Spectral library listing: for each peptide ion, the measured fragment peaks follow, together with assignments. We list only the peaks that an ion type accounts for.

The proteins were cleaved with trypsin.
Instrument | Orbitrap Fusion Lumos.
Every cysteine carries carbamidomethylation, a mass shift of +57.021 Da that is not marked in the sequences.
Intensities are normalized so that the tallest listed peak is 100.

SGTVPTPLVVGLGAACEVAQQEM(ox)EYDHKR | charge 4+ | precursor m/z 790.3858
133.043 9 imm. C(cam)
143.081 19 int(AA)
143.117 7 int(GL-CO)
171.112 12 int(GL)
175.119 34 y1
183.149 21 int(PL-CO)
199.107 12 int(PT)
200.103 22 int(AQ)
211.144 35 int(PL)
218.113 9 a3
228.097 80 b3-H2O
228.133 7 int(GLG)
232.074 6 int(AC)
246.108 49 b3
278.150 7 y4^2+
290.080 10 int(CE)
299.170 30 int(VAQ)
303.214 14 y2
310.211 44 int(PLV)
317.182 12 a4
327.166 47 b4-H2O
345.177 16 b4
361.120 7 int(ACE)
389.146 9 int(CEV)
440.273 60 y3
460.186 10 int(ACEV)
466.303 9 int(PLVVG)
508.311 23 int(PTPLV)
555.302 18 y4
607.381 16 int(PTPLVV)
718.366 12 y5
735.407 16 b8-H2O
753.418 7 b8
834.484 28 b9-H2O
847.402 13 y6
852.473 9 b9
930.440 11 y7-CH4SO
990.559 13 b11-H2O
990.926 12 y16^2+
994.437 10 y7
1008.579 11 b11
1059.484 8 y8-CH4SO
1095.987 11 y19-NH3^2+
1105.485 35 y8-H2O
1123.487 21 y8
1154.033 20 y20^2+
1187.548 11 y9-CH4SO
1251.553 13 y9
1315.597 6 y10-CH4SO
1379.602 17 y10
1386.633 17 y11-CH4SO
1450.638 28 y11
1549.708 41 y12
1678.753 31 y13
1820.767 13 y14-H2O
1838.776 62 y14
1909.816 37 y15
1973.879 56 y17-CH4SO
2037.870 100 y17
2143.977 53 y19-CH4SO
2150.955 32 y18
2207.973 73 y19
2406.113 36 y21
Confidence: 99%